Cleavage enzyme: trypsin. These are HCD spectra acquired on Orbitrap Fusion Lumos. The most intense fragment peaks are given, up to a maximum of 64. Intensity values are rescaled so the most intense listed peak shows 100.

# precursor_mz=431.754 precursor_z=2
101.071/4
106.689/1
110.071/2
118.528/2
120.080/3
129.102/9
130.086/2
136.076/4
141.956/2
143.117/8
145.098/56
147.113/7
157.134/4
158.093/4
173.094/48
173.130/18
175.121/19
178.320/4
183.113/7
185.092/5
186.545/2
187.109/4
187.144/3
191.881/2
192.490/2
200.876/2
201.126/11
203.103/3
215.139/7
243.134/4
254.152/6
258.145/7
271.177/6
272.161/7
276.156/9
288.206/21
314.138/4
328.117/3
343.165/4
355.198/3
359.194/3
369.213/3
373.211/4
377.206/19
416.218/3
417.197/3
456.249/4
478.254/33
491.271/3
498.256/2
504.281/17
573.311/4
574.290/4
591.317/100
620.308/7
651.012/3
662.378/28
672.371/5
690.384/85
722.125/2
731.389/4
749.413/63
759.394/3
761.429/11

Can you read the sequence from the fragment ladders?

Precursor at m/z 431.754 and 2+, hence neutral mass 861.493 Da.

The y series is read from the C-terminus and starts from water plus a proton (19.018):
y1 147.113: +128.095 = K
y2 276.156: +129.043 = E
y3 377.206: +101.050 = T
y4 478.254: +101.048 = T
y6 662.378: +184.124 = possibly A + L/I
y7 749.413: +87.035 = S
How far from the last y ion to MH+? 113.09 = L/I

b series (read from the N-terminus; start 1.007, a proton):
b2 201.126: +200.119 = possibly L/I + S, or T + V
b3 272.161: +71.035 = A

Joining the ladders at b 272.161 and y 478.254: 113.09 = L/I

The peptide matched here is ISAITTEK; its mass is calculated as 861.481 Da. Telling L from I takes more than these masses.

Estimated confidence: 99%
Peak labels: 129.102 is y1-H2O, 130.086 is y1-NH3, 147.113 is y1, 173.130 is a2, 183.113 is b2-H2O, 201.126 is b2, 254.152 is b3-H2O, 258.145 is y2-H2O, 272.161 is b3, 276.156 is y2, 359.194 is y3-H2O, 373.211 is SAIT internal, 377.206 is y3, 478.254 is y4, 662.378 is y6, 731.389 is y7-H2O, 749.413 is y7